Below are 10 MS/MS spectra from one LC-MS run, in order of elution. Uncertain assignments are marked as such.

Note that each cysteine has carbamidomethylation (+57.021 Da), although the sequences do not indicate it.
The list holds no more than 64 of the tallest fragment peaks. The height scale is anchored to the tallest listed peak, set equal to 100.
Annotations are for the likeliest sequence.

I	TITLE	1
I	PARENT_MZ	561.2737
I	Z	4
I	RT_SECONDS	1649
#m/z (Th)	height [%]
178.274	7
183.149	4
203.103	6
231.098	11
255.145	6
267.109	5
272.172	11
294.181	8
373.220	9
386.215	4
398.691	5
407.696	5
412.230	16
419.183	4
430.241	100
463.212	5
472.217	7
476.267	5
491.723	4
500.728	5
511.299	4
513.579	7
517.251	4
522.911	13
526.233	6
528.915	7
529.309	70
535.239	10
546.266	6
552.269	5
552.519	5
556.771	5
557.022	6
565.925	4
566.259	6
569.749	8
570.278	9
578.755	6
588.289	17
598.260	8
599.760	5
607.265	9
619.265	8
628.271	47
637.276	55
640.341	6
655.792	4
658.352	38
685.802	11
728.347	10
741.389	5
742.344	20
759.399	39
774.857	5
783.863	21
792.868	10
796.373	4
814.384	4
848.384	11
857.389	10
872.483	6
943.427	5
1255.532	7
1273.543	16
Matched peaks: -
Possible peptides: none found

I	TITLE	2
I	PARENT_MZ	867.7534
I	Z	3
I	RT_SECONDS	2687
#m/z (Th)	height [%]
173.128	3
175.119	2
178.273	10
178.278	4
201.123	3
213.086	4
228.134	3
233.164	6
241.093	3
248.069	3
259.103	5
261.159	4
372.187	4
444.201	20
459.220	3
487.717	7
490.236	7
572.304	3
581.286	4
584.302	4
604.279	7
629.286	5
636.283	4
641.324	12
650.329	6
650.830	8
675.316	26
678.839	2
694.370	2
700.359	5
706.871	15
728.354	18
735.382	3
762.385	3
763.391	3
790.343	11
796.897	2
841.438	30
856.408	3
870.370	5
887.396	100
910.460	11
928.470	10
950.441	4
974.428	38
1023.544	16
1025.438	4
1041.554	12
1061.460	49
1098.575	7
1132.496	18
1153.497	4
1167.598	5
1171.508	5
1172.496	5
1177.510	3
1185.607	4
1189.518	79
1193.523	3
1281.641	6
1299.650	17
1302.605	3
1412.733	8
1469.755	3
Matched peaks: 175.119 = y_1; 490.236 = y_4; 604.279 = y_5; 675.316 = y_6; 790.343 = y_7; 887.396 = y_8; 444.201 = y_8(2+); 974.428 = y_9; 487.717 = y_9(2+); 1061.460 = y_10; 1132.496 = y_11; 1189.518 = y_12; 1302.605 = y_13; 261.159 = b_2; 629.286 = b_5; 728.354 = b_6; 841.438 = b_7; 928.470 = b_8; 1041.554 = b_9; 1098.575 = b_10; 1185.607 = b_11; 1299.650 = b_12; 650.329 = b_12(2+); 1412.733 = b_13; 706.871 = b_13(2+); 1469.755 = b_14; 735.382 = b_14(2+); 870.370 = y_8-NH3; 1171.508 = y_12-H2O; 1172.496 = y_12-NH3; 910.460 = b_8-H2O; 1023.544 = b_9-H2O; 1167.598 = b_11-H2O; 584.302 = b_11-H2O(2+); 1281.641 = b_12-H2O; 641.324 = b_12-H2O(2+); 762.385 = b_15-NH3(2+); 233.164 = a_2; 700.359 = a_6; 173.128 = IS-CO internal; 201.123 = IS internal; 213.086 = PD internal; 228.134 = NI internal; 241.093 = GSN-H2O internal; 259.103 = GSN internal; 372.187 = IGSN internal; 650.830 = b_12(2+) isotope
Possible peptides:
1. FLACHVISIGSNIGASSPDANSNNR	very strong, 99%
Backbone bonds with an ion: 19 of 24; Protein's organism: Saccharomyces cerevisiae

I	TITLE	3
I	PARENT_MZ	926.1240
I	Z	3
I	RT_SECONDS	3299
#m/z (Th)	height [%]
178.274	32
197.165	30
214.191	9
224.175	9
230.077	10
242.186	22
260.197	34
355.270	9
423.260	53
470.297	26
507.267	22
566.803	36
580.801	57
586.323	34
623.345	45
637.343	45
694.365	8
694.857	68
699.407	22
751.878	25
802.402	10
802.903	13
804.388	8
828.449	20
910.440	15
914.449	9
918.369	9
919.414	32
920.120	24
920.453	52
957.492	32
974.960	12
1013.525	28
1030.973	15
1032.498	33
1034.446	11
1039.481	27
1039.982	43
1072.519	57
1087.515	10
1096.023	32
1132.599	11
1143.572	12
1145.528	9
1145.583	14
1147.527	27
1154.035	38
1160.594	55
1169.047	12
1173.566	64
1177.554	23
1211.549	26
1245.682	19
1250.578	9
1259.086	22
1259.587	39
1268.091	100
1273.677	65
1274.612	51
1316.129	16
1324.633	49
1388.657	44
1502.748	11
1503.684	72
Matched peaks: 260.197 = y_2; 423.260 = y_3; 586.323 = y_4; 699.407 = y_5; 828.449 = y_6; 957.492 = y_7; 1072.519 = y_8; 1173.566 = y_9; 1274.612 = y_10; 1388.657 = y_11; 1503.684 = y_12; 1154.035 = y_18(2+); 1211.549 = y_19(2+); 1268.091 = y_20(2+); 1324.633 = y_21(2+); 242.186 = b_2; 355.270 = b_3; 470.297 = b_4; 1013.525 = b_8; 507.267 = b_8(2+); 1160.594 = b_9; 580.801 = b_9(2+); 1273.677 = b_10; 637.343 = b_10(2+); 694.857 = b_11(2+); 1502.748 = b_12; 751.878 = b_12(2+); 802.402 = b_13(2+); 910.440 = b_15(2+); 974.960 = b_16(2+); 1039.481 = b_17(2+); 1096.023 = b_18(2+); 1177.554 = b_19(2+); 1259.086 = b_20(2+); 1145.528 = y_18-NH3(2+); 1259.587 = y_20-NH3(2+); 1316.129 = y_21-NH3(2+); 224.175 = b_2-H2O; 1143.572 = b_9-NH3; 1030.973 = b_17-NH3(2+); 1087.515 = b_18-NH3(2+); 1169.047 = b_19-NH3(2+); 1250.578 = b_20-NH3(2+); 214.191 = a_2; 1132.599 = a_9; 1245.682 = a_10; 920.120 = p-H2O(3+); 920.453 = p-NH3(3+); 230.077 = N[Deamidated]N internal; 802.903 = b_13(2+) isotope; 1039.982 = b_17(2+) isotope
Possible peptides:
1. KILDEREEFIN[Deamidated]NTTDEELYYIK	moderate, 70%
2. KILDEREEFINN[Deamidated]TTDEELYYIK	very weak, 25%
Positional isomers that this scan does not fully resolve.
Protein's organism: Saccharomyces cerevisiae

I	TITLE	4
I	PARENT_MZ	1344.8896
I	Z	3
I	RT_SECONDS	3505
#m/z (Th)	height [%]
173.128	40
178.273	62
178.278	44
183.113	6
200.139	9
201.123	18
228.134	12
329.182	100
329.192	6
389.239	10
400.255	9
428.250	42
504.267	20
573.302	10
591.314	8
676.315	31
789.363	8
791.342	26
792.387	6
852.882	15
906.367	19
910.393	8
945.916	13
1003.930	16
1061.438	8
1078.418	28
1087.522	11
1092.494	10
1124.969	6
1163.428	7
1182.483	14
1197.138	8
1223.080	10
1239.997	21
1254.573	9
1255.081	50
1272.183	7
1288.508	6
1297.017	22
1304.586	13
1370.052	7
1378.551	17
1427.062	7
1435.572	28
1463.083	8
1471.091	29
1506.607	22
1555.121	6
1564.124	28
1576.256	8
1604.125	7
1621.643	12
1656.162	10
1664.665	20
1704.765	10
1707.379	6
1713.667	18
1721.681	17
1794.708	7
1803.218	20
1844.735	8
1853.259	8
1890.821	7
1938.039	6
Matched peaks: 389.239 = y_3; 504.267 = y_4; 676.315 = y_6; 791.342 = y_7; 906.367 = y_8; 1078.418 = y_10; 1304.586 = y_12; 1704.765 = y_15; 852.882 = y_15(2+); 910.393 = y_16(2+); 1890.821 = y_17; 945.916 = y_17(2+); 1124.969 = y_20(2+); 1182.483 = y_21(2+); 1239.997 = y_22(2+); 1297.017 = y_23(2+); 1378.551 = y_24(2+); 1435.572 = y_25(2+); 1471.091 = y_26(2+); 1506.607 = y_27(2+); 1664.665 = y_30(2+); 1721.681 = y_31(2+); 1803.218 = y_32(2+); 201.123 = b_2; 329.182 = b_3; 428.250 = b_4; 591.314 = b_5; 792.387 = b_7; 1092.494 = b_10; 1288.508 = y_23-NH3(2+); 1427.062 = y_25-NH3(2+); 1794.708 = y_32-NH3(2+); 183.113 = b_2-H2O; 573.302 = b_5-H2O; 173.128 = a_2; 400.255 = a_4; 200.139 = QV-CO internal; 228.134 = QV internal
Possible peptides:
1. SIQVYNSNN[Deamidated]AANYNDDQDDADERDLLGDDDGDDLEK	strong, 90%
2. SIQVYNSN[Deamidated]NAANYNDDQDDADERDLLGDDDGDDLEK	very weak, 10%
Positional isomers that this scan does not fully resolve.
Backbone bonds with an ion: 24 of 35; Protein's organism: Saccharomyces cerevisiae

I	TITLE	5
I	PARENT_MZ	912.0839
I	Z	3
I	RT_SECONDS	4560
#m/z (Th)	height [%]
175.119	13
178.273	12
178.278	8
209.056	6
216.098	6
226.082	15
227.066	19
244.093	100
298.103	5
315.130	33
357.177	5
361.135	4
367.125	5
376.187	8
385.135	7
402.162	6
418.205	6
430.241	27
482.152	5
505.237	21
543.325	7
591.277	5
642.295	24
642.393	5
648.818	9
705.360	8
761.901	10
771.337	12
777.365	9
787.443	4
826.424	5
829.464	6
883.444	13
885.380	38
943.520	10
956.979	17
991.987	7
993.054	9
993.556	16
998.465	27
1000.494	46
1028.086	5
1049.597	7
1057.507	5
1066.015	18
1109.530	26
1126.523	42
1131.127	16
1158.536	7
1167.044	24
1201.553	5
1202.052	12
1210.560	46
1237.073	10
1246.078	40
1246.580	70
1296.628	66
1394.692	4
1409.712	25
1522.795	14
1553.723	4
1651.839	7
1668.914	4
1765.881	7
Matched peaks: 175.119 = y_1; 418.205 = y_3; 505.237 = y_4; 642.295 = y_5; 771.337 = y_6; 885.380 = y_7; 998.465 = y_8; 1126.523 = y_9; 1296.628 = y_10; 648.818 = y_10(2+); 1409.712 = y_11; 705.360 = y_11(2+); 1522.795 = y_12; 761.901 = y_12(2+); 1651.839 = y_13; 826.424 = y_13(2+); 1765.881 = y_14; 883.444 = y_14(2+); 956.979 = y_15(2+); 1000.494 = y_16(2+); 1066.015 = y_17(2+); 1109.530 = y_18(2+); 1167.044 = y_19(2+); 1210.560 = y_20(2+); 1246.078 = y_21(2+); 244.093 = b_2; 315.130 = b_3; 402.162 = b_4; 991.987 = y_16-NH3(2+); 1057.507 = y_17-NH3(2+); 1158.536 = y_19-NH3(2+); 1201.553 = y_20-H2O(2+); 1202.052 = y_20-NH3(2+); 1237.073 = y_21-H2O(2+); 226.082 = b_2-H2O; 227.066 = b_2-NH3; 298.103 = b_3-NH3; 385.135 = b_4-NH3; 216.098 = a_2; 357.177 = NEL internal; 361.135 = ASDS internal; 1246.580 = y_21(2+) isotope
Possible peptides:
1. DQASDSMSFNELIK[Acetyl]QINEHSQDR	strong, 90%
Backbone bonds with an ion: 20 of 22; Protein's organism: Saccharomyces cerevisiae

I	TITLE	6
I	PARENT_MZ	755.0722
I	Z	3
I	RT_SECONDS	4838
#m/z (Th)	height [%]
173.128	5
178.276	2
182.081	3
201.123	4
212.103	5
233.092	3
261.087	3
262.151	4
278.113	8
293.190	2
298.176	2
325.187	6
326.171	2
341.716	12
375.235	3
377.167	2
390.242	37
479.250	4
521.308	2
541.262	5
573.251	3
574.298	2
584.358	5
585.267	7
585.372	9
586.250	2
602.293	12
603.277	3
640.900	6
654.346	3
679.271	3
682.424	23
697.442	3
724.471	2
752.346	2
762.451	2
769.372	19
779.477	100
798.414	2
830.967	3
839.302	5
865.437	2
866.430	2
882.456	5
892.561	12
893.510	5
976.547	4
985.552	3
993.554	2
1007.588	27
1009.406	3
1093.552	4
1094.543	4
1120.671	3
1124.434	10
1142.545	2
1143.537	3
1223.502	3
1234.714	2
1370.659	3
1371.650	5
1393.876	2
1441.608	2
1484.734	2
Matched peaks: 262.151 = y_2; 375.235 = y_3; 585.372 = y_5; 293.190 = y_5(2+); 682.424 = y_6; 341.716 = y_6(2+); 779.477 = y_7; 390.242 = y_7(2+); 892.561 = y_8; 1007.588 = y_9; 1120.671 = y_10; 1234.714 = y_11; 830.967 = y_15(2+); 993.554 = y_18(2+); 278.113 = b_2; 603.277 = b_5; 1143.537 = b_10; 1371.650 = b_12; 1484.734 = b_13; 762.451 = y_7-NH3; 261.087 = b_2-NH3; 585.267 = b_5-H2O; 586.250 = b_5-NH3; 173.128 = VT-CO internal; 201.123 = VT internal; 212.103 = NP internal; 298.176 = PVT internal; 326.171 = PN[Deamidated]L internal; 541.262 = PVTEN internal; 654.346 = PVTENI internal
Possible peptides:
1. YNPN[Deamidated]LPVTENIDLPPPLLSR	moderate, 80%
2. YNPNLPVTENIDLPPPLLSR with an M+1 precursor	very weak, 10%
The 1 Da shift has two readings: isotope or deamidation.
Protein's organism: Saccharomyces cerevisiae

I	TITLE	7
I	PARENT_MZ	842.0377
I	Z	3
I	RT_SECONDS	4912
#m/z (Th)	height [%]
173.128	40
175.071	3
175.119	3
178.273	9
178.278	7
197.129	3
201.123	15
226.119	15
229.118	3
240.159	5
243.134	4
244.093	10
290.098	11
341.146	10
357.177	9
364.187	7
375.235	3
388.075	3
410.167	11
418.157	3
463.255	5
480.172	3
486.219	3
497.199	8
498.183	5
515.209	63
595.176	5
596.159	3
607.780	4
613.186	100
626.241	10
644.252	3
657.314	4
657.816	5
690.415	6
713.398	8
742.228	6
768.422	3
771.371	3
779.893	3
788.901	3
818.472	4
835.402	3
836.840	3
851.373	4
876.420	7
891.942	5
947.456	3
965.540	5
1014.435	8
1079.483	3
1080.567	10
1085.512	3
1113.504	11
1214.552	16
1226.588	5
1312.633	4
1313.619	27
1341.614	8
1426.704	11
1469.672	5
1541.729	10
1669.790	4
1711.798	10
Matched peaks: 388.075 = y_3; 613.186 = y_5; 742.228 = y_6; 201.123 = b_2; 364.187 = b_3; 463.255 = b_4; 713.398 = b_6; 1085.512 = b_9; 1214.552 = b_10; 607.780 = b_10(2+); 1313.619 = b_11; 657.314 = b_11(2+); 1426.704 = b_12; 1541.729 = b_13; 771.371 = b_13(2+); 1669.790 = b_14; 835.402 = b_14(2+); 891.942 = b_15(2+); 175.071 = y_2-H3PO4; 290.098 = y_3-H3PO4; 418.157 = y_4-H3PO4; 515.209 = y_5-H3PO4; 595.176 = y_5-H2O; 596.159 = y_5-NH3; 644.252 = y_6-H3PO4; 1113.504 = y_10-H3PO4; 1341.614 = y_12-H3PO4; 947.456 = b_16-H2O(2+); 173.128 = a_2; 226.119 = PQ internal; 229.118 = EV internal; 243.134 = LE internal; 244.093 = DQ internal; 341.146 = PQD internal; 357.177 = LDQ internal; 486.219 = DQLE internal; 657.816 = b_11(2+) isotope
Possible peptides:
1. TVYVIHPN[Deamidated]CEVLDQLEPQDS[Phospho]S	strong, 90%
Backbone bonds with an ion: 13 of 20; Protein's organism: Saccharomyces cerevisiae

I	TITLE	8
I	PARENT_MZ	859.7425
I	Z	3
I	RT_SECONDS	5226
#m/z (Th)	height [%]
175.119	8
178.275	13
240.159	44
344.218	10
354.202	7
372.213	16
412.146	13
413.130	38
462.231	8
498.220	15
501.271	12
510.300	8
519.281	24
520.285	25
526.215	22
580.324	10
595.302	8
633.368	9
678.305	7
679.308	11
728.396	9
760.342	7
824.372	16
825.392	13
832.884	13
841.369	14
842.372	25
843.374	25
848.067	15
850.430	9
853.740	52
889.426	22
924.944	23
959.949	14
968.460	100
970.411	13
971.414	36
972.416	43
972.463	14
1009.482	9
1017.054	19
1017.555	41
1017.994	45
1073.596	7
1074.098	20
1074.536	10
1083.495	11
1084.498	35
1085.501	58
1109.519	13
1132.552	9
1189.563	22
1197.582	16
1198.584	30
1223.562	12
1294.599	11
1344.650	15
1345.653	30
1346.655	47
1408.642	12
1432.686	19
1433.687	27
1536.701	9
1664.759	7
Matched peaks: 175.119 = y_1; 595.302 = y_4; 825.392 = y_6; 972.463 = y_7; 1109.519 = y_8; 1223.562 = y_9; 1294.599 = y_10; 1408.642 = y_11; 1536.701 = y_12; 1664.759 = y_13; 832.884 = y_13(2+); 889.426 = y_14(2+); 924.944 = y_15(2+); 968.460 = y_16(2+); 1017.994 = y_17(2+); 1074.536 = y_18(2+); 1189.563 = y_20(2+); 760.342 = y_12-NH3(2+); 824.372 = y_13-NH3(2+); 959.949 = y_16-NH3(2+); 1009.482 = y_17-NH3(2+); 412.146 = b_4-H2O; 413.130 = b_4-NH3; 526.215 = b_5-NH3; 853.740 = p-H2O(3+)
Possible peptides:
1. QADDLVSAIQQNANHFTELFCR	very strong, 99%
Backbone bonds with an ion: 16 of 21; Protein's organism: Saccharomyces cerevisiae

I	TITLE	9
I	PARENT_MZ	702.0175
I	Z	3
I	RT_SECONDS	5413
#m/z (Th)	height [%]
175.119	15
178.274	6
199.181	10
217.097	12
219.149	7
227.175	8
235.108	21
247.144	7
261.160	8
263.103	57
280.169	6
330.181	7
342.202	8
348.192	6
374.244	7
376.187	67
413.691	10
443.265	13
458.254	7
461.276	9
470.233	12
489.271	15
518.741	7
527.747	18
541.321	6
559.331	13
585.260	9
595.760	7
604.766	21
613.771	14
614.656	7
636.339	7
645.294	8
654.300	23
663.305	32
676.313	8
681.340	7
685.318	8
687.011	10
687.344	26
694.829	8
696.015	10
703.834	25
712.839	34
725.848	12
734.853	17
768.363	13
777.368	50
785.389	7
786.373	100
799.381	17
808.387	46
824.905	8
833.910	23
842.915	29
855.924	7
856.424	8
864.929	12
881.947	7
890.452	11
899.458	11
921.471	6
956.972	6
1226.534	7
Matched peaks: 175.119 = y_1; 559.331 = y_4; 280.169 = y_4(2+); 458.254 = y_7(2+); 527.747 = y_8(2+); 585.260 = y_9(2+); 685.318 = y_11(2+); 734.853 = y_12(2+); 808.387 = y_13(2+); 864.929 = y_14(2+); 921.471 = y_15(2+); 263.103 = b_2; 376.187 = b_3; 489.271 = b_4; 636.339 = b_5; 541.321 = y_4-H2O; 785.389 = y_6-NH3; 518.741 = y_8-H2O(2+); 676.313 = y_11-H2O(2+); 725.848 = y_12-H2O(2+); 799.381 = y_13-H2O(2+); 855.924 = y_14-H2O(2+); 856.424 = y_14-NH3(2+); 235.108 = a_2; 348.192 = a_3; 461.276 = a_4; 696.015 = p-H2O(3+); 199.181 = LL-CO internal; 219.149 = FV-CO internal; 227.175 = LL internal; 247.144 = FV internal; 261.160 = LF internal; 342.202 = DLL internal; 374.244 = LLF internal
Possible peptides:
1. FDLLFVVTDDINEIRDR, carrying an aluminium ion in place of three protons (+23.958 Da) at an undetermined site	strong, 90%
Protein's organism: Saccharomyces cerevisiae

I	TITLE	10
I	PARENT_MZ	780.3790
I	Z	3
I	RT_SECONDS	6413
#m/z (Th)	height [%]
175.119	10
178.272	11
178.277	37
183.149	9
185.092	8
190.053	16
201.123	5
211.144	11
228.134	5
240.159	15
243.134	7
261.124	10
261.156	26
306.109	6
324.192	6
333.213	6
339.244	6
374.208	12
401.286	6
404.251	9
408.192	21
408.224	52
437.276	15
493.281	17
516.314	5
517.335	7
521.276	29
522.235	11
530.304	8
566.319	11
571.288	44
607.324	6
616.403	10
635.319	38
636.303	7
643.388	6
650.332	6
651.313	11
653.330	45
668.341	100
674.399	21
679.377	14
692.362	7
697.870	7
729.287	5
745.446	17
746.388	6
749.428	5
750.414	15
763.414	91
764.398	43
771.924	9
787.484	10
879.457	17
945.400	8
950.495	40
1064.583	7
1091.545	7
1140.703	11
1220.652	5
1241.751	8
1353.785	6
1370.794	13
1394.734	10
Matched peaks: 175.119 = y_1; 401.286 = y_3; 516.314 = y_4; 679.377 = y_5; 750.414 = y_6; 879.457 = y_7; 950.495 = y_8; 1394.734 = y_12; 697.870 = y_12(2+); 945.400 = b_8
Possible peptides:
1. [Acetyl]-ANCVDEITPSFIAEAYDLLR	very weak, 30%

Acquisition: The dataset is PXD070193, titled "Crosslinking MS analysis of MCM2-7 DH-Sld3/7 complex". Species of origin: Saccharomyces cerevisiae. Crosslinking mass spectrometry was used to check the 3D organisation of the phosphorylated MCM2-7 double hexamer bound to Sld3-Sld7, especially the flexible Sld3/7 regions, in support of cryo-EM models. A single BS3-crosslinked preparation was digested and fractionated by size exclusion chromatography, and each fraction was analysed by LC-MS/MS, with some fractions injected twice. Sample conditions: run type: fraction series; material: purified MCM2-7 double hexamer-Sld3/Sld7 protein complex; treatment: BS3 crosslinking; dose: 5 mM BS3; extract: tryptic peptides, size exclusion enriched crosslinked peptides; fraction: SEC fraction 8. Cleavage enzyme: trypsin. The mass spectrometer was Orbitrap Fusion Lumos.